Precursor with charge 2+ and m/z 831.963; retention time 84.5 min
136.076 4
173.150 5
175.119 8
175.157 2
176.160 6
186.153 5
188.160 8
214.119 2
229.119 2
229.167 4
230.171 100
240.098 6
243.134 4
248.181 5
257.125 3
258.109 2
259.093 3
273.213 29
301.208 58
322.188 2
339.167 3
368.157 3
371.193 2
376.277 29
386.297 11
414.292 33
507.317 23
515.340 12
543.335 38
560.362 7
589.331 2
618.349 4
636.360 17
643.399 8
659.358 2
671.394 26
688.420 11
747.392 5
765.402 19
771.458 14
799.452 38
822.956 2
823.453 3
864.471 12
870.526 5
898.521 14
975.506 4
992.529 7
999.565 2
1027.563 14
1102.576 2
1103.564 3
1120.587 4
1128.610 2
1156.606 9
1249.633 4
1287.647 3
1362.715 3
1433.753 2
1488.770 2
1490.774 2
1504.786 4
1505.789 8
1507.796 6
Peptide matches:
1) [TMT6plex]-ALEQQVEEMK[TMT6plex]	high
Modified residues: a TMT 6/10/11-plex tag on the N-terminus and a TMT 6/10/11-plex tag on K10 | Chemical formula: C66[13C]8H125N15[15N]2O23S | Calculated monoisotopic mass: 1661.9064 Da | Intensity explained: 84% | From protein: Myosin-9 (Myh9, Q8VDD5) | Residues: 1529-1538 | Residues the ladder does not order: none
Explained peaks:
136.076 4 none
173.150 5 none
175.119 8 none
175.157 2 none
176.160 6 none
186.153 5 none
188.160 8 none
214.119 2 none
229.119 2 int VE
229.167 4 none
230.171 100 cleaved tag
240.098 6 int EQ-H2O
243.134 4 int LE
248.181 5 none
257.125 3 int QQ
258.109 2 int EQ
259.093 3 int EE
273.213 29 a1
301.208 58 b1
322.188 2 none
339.167 3 none
368.157 3 none
371.193 2 int LEQ
376.277 29 y1
386.297 11 a2
414.292 33 b2
507.317 23 y2
515.340 12 a3
543.335 38 b3
560.362 7 none
589.331 2 none
618.349 4 y3-H2O
636.360 17 y3
643.399 8 a4
659.358 2 none
671.394 26 b4
688.420 11 none
747.392 5 y4-H2O
765.402 19 y4
771.458 14 a5
799.452 38 b5
822.956 2 parent-H2O^2
823.453 3 parent-NH3^2
864.471 12 y5
870.526 5 a6
898.521 14 b6
975.506 4 y6-NH3
992.529 7 y6
999.565 2 a7
1027.563 14 b7
1102.576 2 y7-H2O
1103.564 3 y7-NH3
1120.587 4 y7
1128.610 2 a8
1156.606 9 b8
1249.633 4 y8
1287.647 3 b9
1362.715 3 y9
1433.753 2 none
1488.770 2 none
1490.774 2 none
1504.786 4 none
1505.789 8 none
1507.796 6 none

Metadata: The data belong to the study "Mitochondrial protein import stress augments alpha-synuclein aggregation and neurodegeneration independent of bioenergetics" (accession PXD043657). Species of origin: Mus musculus. Experimental condition: material: spinal cord, Triton X-100 insoluble fraction; extract: 0.5% Triton X-100 insoluble fraction. The proteins underwent trypsin digestion. Acquisition was done on Orbitrap Fusion Lumos.